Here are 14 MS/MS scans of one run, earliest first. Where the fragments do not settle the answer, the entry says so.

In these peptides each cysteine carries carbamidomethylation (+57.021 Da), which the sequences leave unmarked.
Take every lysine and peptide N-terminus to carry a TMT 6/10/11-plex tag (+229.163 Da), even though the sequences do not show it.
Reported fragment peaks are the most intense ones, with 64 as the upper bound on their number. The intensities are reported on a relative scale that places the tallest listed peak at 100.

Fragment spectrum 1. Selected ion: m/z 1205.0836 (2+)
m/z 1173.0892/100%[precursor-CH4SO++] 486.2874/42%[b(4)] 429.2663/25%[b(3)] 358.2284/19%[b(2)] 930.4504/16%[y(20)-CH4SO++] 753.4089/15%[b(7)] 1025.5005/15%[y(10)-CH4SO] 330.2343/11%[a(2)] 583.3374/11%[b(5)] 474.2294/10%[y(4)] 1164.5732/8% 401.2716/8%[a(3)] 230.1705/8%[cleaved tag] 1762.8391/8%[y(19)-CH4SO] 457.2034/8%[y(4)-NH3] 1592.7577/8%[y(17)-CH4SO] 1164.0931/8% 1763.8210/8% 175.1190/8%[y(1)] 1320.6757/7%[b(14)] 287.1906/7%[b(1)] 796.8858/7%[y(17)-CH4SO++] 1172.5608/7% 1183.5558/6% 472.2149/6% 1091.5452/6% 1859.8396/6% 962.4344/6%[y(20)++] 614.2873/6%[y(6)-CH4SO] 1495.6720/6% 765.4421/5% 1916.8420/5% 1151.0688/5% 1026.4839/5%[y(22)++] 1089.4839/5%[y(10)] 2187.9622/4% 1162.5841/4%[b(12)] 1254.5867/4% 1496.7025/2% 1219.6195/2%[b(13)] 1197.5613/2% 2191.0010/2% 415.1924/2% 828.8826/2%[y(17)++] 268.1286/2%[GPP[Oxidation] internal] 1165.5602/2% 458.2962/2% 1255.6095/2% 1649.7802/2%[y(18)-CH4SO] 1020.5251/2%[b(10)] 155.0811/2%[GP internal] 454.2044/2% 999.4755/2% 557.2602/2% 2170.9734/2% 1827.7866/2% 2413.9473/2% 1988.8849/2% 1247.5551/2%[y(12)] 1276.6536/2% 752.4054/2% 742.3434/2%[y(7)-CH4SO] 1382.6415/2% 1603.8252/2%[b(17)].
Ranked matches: {"GAAGPP[Oxidation]GPP[Oxidation]GAAGTP[Oxidation]GLQGM[Oxidation]P[Oxidation]GER": "medium"}

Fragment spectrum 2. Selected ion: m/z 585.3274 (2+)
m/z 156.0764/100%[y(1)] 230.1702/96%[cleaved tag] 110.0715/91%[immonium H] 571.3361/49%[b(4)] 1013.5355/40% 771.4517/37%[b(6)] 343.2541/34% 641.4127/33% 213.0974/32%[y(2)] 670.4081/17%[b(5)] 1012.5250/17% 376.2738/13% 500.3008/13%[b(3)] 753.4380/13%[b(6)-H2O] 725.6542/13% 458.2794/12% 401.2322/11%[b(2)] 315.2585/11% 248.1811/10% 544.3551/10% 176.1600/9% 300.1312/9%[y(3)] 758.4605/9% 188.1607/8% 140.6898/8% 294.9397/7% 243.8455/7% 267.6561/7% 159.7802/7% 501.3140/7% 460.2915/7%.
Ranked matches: {"GNVAVTVSGH": "high"}
Monoisotopic mass: 1168.6403 Da; Error: -0.1 ppm; Share of listed intensity explained: 64%; Cleavages seen: 8 of 9; Protein: Plasminogen (PLG, P00747); Location: 285-294; Termini: one end was not made by the enzyme

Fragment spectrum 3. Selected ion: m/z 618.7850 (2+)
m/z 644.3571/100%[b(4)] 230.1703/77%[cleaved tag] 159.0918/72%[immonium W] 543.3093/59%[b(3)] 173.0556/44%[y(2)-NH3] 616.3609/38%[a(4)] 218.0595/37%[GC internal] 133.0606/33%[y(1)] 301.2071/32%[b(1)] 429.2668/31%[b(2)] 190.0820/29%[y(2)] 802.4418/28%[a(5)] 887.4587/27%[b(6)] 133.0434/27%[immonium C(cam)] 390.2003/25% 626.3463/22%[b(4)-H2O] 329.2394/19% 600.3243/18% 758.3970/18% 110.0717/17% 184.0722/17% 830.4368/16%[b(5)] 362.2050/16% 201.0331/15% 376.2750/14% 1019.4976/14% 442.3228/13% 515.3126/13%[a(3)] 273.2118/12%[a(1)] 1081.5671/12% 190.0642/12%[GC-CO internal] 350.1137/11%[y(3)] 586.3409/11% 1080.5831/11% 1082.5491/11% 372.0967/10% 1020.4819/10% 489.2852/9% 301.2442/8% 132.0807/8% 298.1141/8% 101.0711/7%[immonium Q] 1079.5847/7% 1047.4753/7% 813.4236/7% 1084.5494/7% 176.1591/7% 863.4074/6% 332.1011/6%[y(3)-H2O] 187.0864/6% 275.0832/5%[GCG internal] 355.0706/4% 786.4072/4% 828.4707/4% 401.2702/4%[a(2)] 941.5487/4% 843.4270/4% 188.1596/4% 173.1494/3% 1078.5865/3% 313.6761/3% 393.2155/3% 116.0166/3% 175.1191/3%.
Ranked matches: {"AQNTWGCGN": "high"}
Monoisotopic mass: 1235.5556 Da; Error: -0.1 ppm; Share of listed intensity explained: 67%; Cleavages seen: 8 of 8; Protein: Prelamin-A/C (LMNA, P02545); Location: 516-524; Termini: one end was not made by the enzyme

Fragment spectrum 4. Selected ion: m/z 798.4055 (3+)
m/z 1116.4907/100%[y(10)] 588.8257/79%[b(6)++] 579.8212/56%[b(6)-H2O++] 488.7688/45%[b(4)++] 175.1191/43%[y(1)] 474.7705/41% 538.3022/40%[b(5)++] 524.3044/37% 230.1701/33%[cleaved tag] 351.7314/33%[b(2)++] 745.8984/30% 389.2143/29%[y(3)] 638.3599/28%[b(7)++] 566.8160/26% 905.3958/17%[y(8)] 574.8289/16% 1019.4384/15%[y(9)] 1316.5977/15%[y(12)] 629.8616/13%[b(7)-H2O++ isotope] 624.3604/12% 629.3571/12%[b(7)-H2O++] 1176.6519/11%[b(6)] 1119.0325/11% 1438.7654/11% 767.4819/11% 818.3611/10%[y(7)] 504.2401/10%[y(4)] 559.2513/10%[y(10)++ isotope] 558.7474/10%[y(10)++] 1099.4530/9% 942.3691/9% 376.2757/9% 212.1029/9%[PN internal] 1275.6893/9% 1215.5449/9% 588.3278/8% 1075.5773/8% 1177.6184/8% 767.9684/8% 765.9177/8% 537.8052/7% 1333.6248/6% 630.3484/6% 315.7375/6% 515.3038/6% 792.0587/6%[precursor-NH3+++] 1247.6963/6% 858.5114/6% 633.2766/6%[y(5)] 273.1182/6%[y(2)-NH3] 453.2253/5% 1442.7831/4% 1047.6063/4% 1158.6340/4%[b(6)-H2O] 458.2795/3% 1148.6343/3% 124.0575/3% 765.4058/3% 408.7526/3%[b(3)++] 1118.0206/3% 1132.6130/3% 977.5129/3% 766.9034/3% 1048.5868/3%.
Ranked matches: {"KDNCVTVPNSGQEDVDR selected as M+2": "high"}
Monoisotopic mass: 2390.1902 Da; Share of listed intensity explained: 64%; Cleavages seen: 13 of 16; Protein: Cartilage oligomeric matrix protein (COMP, P49747); Location: 289-305

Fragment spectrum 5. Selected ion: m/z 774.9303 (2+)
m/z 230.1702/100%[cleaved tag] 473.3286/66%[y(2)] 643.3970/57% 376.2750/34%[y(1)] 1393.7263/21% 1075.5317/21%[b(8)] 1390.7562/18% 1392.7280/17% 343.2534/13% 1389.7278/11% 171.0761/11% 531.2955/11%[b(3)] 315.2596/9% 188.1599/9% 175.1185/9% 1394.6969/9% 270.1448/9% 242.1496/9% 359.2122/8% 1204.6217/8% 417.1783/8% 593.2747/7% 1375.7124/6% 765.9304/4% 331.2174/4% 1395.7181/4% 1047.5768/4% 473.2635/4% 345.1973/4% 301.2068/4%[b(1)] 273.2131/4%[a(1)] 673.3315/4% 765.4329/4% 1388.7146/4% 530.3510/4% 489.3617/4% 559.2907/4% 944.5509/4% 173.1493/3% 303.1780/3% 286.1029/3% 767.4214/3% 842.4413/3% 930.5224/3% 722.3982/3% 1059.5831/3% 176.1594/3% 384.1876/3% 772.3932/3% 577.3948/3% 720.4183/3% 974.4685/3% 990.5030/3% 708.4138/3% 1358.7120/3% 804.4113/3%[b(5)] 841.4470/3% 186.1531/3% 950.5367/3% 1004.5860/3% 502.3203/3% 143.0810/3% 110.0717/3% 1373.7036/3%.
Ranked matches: {"ATEICVGDPK selected as M+1": "high"}
Monoisotopic mass: 1546.8431 Da; Share of listed intensity explained: 40%; Cleavages seen: 5 of 9; Protein: Granzyme H (GZMH, P20718); Location: 183-192

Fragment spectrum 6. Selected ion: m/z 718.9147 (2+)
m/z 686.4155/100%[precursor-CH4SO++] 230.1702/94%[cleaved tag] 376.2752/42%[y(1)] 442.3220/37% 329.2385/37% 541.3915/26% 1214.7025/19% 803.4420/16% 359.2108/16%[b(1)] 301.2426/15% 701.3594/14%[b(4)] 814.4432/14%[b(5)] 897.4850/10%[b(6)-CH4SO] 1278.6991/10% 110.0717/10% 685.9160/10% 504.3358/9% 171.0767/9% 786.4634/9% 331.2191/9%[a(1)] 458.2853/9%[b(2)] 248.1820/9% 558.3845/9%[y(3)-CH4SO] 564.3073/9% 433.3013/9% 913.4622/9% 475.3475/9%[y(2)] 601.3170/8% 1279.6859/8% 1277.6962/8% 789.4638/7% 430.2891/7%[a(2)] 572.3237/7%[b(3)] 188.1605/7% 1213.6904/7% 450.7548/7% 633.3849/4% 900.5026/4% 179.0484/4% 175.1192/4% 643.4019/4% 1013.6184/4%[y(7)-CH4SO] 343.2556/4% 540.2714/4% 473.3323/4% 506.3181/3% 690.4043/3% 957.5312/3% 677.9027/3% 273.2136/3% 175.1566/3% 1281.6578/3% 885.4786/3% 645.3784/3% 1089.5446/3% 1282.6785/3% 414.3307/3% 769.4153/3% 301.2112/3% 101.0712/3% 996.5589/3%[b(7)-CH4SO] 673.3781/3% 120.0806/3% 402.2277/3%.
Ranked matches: {"EVNEIM[Oxidation]VK selected as M+1": "high"}
Monoisotopic mass: 1434.8158 Da; Share of listed intensity explained: 48%; Cleavages seen: 7 of 7; Protein: Mitochondrial 10-formyltetrahydrofolate dehydrogenase (ALDH1L2, Q3SY69); Location: 433-440

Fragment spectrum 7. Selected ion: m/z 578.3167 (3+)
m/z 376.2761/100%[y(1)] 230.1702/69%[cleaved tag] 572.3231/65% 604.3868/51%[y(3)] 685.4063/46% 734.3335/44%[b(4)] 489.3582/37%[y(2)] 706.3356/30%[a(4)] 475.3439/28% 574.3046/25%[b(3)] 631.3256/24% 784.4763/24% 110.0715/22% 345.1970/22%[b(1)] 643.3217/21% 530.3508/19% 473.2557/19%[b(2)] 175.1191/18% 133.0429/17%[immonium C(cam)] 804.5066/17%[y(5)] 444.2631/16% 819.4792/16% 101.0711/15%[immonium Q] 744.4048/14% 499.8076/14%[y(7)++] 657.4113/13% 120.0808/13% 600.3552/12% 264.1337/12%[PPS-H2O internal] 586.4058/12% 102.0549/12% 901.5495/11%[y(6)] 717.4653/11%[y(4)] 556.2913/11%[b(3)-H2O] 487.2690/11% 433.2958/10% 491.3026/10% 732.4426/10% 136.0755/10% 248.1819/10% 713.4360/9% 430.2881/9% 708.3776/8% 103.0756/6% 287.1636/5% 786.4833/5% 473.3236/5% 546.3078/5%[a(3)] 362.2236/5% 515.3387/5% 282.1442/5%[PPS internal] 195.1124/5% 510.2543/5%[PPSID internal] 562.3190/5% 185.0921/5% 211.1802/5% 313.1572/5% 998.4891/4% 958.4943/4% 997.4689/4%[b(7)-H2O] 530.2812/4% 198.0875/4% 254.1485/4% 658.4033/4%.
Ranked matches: {"DQTCPPSIDLK selected as M+1": "high"}
Monoisotopic mass: 1730.9279 Da; Share of listed intensity explained: 49%; Cleavages seen: 10 of 10; Protein: Titin (TTN, Q8WZ42); Location: 17040-17050

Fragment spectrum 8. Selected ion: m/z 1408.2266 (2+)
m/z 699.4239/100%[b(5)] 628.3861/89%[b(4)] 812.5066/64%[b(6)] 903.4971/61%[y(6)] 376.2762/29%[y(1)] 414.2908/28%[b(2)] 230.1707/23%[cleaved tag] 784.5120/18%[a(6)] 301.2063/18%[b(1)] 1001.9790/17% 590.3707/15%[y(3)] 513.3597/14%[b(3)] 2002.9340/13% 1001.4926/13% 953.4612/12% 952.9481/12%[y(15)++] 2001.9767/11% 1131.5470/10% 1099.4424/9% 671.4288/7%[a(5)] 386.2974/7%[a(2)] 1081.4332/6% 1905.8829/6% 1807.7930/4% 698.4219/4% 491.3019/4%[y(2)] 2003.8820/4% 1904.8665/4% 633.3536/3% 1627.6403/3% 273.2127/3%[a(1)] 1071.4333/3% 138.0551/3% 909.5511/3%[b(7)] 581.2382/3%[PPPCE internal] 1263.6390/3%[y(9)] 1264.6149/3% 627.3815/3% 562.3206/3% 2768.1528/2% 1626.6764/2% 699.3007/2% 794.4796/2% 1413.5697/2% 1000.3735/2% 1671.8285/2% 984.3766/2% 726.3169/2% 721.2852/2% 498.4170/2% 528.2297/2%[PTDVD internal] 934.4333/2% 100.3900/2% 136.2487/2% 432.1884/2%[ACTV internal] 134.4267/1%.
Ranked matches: {"AIVDALPPPCESACTVPTDVDK selected as M+2": "high"}
Monoisotopic mass: 2812.4393 Da; Share of listed intensity explained: 75%; Cleavages seen: 12 of 21; Protein: Inorganic pyrophosphatase (PPA1, Q15181); Location: 261-282

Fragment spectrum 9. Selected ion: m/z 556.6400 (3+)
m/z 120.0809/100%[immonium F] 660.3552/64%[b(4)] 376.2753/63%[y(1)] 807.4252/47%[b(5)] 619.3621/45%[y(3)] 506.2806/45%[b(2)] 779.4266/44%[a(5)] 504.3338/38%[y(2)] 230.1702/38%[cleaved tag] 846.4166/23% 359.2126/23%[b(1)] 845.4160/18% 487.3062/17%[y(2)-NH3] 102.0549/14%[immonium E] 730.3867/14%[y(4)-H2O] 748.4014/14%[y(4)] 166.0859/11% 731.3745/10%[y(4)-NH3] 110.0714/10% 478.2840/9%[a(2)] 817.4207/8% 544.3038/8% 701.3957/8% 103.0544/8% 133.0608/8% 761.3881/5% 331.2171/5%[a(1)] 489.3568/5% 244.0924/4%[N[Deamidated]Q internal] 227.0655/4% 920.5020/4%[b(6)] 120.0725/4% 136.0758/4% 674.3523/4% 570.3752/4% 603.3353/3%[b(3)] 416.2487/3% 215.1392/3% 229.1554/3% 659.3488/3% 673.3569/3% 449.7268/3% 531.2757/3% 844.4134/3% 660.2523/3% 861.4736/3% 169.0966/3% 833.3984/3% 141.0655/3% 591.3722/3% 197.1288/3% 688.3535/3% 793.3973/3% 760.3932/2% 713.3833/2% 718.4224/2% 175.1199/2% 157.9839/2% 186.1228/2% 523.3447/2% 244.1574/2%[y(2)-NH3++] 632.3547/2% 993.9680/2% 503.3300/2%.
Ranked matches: {"EFPGFLEN[Deamidated]QK": "high"}
Monoisotopic mass: 1666.8972 Da; Error: +0.6 ppm; Share of listed intensity explained: 75%; Cleavages seen: 9 of 9; Protein: Protein S100-A10 (S100A10, P60903); Location: 38-47

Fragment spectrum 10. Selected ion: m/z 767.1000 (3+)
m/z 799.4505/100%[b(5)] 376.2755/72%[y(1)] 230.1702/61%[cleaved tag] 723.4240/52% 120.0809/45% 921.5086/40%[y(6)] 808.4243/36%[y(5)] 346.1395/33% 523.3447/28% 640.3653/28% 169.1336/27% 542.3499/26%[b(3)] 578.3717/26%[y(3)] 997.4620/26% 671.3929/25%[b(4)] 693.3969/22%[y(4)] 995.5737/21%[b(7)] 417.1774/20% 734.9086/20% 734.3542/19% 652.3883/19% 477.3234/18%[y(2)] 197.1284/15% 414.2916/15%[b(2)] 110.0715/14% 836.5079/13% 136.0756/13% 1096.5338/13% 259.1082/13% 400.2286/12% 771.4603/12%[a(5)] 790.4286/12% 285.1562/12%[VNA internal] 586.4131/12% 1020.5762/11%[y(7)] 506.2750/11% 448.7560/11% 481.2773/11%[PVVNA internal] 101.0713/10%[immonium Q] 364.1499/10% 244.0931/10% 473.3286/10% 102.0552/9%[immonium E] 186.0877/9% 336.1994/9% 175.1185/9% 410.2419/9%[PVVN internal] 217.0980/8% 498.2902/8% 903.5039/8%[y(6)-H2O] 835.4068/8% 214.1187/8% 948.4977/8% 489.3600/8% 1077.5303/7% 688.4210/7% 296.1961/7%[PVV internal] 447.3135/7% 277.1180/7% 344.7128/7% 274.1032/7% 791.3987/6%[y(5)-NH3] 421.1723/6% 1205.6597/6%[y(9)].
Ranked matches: {"ALQEQPVVNAVIDDTTK": "high"}
Monoisotopic mass: 2298.2837 Da; Error: -2.4 ppm; Share of listed intensity explained: 48%; Cleavages seen: 13 of 16; Protein: Dihydrolipoyllysine-residue succinyltransferase component of 2-oxoglutarate dehydrogenase complex, mitochondrial (DLST, P36957); Location: 291-307; Termini: one end was not made by the enzyme

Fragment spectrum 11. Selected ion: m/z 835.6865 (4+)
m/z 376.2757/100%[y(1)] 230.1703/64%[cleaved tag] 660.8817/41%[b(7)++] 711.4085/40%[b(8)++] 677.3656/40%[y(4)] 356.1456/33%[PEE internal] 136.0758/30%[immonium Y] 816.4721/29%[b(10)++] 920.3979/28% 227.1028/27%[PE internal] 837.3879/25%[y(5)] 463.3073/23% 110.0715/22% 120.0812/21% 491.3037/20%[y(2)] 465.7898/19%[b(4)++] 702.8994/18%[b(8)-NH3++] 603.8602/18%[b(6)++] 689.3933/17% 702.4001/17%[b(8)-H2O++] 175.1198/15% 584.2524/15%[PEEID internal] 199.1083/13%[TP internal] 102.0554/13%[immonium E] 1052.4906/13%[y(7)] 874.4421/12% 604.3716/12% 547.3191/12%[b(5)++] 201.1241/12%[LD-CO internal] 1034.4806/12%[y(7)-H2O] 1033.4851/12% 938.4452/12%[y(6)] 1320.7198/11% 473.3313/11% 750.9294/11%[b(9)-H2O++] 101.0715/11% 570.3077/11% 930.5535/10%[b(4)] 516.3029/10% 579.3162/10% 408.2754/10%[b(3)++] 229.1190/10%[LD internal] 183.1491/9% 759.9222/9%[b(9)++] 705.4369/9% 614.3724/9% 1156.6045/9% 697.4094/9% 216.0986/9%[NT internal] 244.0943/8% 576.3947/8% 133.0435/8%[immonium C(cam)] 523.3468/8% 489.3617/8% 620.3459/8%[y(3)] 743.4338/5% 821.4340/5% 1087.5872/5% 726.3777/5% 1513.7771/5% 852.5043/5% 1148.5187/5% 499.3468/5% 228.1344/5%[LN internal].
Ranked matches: {"KLDDYLNTPLPEEIDANTCGEDK selected as M+2": "high"}
Monoisotopic mass: 3336.7004 Da; Share of listed intensity explained: 67%; Cleavages seen: 15 of 22; Protein: Chloride intracellular channel protein 5 (CLIC5, Q9NZA1); Location: 306-328

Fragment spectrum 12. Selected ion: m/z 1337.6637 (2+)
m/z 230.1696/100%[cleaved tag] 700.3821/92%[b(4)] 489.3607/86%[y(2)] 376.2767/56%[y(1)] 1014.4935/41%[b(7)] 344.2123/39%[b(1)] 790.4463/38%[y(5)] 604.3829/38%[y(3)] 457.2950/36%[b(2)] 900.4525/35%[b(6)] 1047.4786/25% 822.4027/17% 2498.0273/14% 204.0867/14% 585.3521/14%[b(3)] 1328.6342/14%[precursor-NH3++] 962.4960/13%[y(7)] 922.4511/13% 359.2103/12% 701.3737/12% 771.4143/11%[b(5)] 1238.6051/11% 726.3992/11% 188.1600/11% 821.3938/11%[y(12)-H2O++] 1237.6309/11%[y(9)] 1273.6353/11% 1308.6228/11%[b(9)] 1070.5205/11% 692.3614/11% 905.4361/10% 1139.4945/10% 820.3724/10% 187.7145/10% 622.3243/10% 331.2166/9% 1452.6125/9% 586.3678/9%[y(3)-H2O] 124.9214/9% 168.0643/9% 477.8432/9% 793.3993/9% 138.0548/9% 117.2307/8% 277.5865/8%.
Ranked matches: {"NLQDAENFFQFQGDADDLK selected as M+1": "fairly high"}
Monoisotopic mass: 2672.3124 Da; Share of listed intensity explained: 69%; Cleavages seen: 14 of 18; Protein: Spectrin beta chain, erythrocytic (SPTB, P11277); Location: 738-756

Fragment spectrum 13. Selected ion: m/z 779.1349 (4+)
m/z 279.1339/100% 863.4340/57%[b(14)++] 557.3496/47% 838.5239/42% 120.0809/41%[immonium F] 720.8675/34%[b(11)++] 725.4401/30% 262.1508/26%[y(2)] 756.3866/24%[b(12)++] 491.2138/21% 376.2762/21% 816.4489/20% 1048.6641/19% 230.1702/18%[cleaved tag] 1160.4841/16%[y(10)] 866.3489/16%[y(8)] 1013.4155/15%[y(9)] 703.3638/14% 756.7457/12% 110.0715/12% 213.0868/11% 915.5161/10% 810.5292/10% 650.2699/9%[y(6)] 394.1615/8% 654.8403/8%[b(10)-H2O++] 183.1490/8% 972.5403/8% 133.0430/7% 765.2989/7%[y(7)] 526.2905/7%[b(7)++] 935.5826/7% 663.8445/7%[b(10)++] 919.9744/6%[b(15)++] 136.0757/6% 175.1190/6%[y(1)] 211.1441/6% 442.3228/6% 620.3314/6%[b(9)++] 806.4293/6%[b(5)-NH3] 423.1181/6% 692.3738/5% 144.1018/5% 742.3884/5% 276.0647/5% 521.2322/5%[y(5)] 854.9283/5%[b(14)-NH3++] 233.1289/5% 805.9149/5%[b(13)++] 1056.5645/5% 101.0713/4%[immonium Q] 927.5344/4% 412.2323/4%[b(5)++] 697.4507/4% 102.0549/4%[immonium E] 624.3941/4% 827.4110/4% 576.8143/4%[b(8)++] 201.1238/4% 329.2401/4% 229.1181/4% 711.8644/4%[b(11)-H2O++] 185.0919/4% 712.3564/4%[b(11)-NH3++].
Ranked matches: {"QRPPDLDTSSNAVDLLFFTDESGDSR selected as M+2": "high"}
Monoisotopic mass: 3110.4995 Da; Share of listed intensity explained: 41%; Cleavages seen: 18 of 25; Protein: Complement C1r subcomponent (C1R, P00736); Location: 271-296

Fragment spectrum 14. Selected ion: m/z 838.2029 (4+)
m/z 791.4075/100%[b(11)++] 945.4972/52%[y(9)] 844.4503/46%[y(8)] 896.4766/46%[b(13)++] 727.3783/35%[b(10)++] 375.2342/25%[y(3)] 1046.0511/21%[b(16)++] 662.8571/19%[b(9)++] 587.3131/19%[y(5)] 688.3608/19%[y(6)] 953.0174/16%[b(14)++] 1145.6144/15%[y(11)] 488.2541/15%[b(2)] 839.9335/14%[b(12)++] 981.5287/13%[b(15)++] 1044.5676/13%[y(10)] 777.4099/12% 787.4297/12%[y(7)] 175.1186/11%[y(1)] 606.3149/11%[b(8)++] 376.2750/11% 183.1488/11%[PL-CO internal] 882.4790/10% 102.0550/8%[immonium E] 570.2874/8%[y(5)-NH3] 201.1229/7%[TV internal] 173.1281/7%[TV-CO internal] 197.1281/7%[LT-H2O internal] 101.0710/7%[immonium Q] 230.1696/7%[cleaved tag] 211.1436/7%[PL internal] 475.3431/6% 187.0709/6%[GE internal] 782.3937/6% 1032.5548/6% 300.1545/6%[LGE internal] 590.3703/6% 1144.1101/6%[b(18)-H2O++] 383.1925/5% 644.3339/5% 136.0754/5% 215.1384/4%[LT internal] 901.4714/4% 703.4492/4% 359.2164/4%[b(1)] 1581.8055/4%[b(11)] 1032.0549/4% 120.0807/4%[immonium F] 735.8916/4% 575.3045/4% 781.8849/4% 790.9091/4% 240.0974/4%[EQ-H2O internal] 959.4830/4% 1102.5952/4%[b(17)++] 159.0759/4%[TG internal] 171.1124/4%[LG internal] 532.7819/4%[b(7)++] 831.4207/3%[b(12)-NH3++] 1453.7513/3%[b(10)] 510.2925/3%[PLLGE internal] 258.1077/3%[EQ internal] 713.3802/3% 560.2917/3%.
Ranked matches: {"EEPPRPEFLEQPLLGELTVTGVTPDSLR selected as M+1": "high"}
Monoisotopic mass: 3347.7816 Da; Share of listed intensity explained: 85%; Cleavages seen: 21 of 27; Protein: Tenascin-X (TNXB, P22105); Location: 1251-1278

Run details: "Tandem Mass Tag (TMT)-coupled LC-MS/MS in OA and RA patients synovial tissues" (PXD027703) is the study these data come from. The sample was obtained from Homo sapiens. Conditions of this sample: run type: fraction series; material: synovial tissue; mixed groups: rheumatoid arthritis pools and osteoarthritis pools; extract: high pH reversed-phase peptide fraction. Cleaved with trypsin. Spectra from Q Exactive, fragmentation method HCD.